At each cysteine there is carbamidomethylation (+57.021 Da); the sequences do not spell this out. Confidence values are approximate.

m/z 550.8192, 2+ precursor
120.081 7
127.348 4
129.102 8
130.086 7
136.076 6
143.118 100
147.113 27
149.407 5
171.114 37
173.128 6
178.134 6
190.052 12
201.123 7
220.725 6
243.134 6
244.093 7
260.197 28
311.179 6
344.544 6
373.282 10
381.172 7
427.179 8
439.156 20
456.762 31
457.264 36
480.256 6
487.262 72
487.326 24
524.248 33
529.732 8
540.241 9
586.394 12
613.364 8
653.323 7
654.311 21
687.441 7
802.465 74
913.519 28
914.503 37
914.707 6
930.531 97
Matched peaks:
ion	m/z
y(1)	147.113
y(2)	260.197
y(3)	373.282
y(4)	487.326
y(5)	586.394
y(6)	687.441
y(7)	802.465
y(8)	930.531
b(2)	171.114
y(1)-18	129.102
y(1)-17	130.086
y(8)-18(2+)	456.762
a(2)	143.118
internal TV-28	173.128
internal TV	201.123
internal QD	244.093
y(8)-18(2+) 13C	457.264
Plausible peptides:
#1 AVQDTVNILK, probability 0.99
Modifications: none | Formula: C48H85N13O16 | Theoretical neutral mass: 1099.6237 Da | Mass error: +0.1 ppm | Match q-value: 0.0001 | Protein: Hepatocyte growth factor-regulated tyrosine kinase substrate (LOC113491902, A0A7E5V9G4) | Position in protein: 126-135 | Taxon: Trichoplusia ni | Order not shown by the fragments: A1-V2

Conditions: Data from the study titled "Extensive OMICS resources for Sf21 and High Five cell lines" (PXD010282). Species in the dataset: Spodoptera frugiperda and Trichoplusia ni. Experimental condition: strain: High Five; material: cells; extract: tryptic peptides, high pH reversed-phase prefractionated; method: MaxQuant Andromeda peak list, HCD FTMS. Proteins were proteolysed with trypsin. These are deconvoluted peaks, so an ion of higher charge, the precursor included, can appear at its 1+ m/z.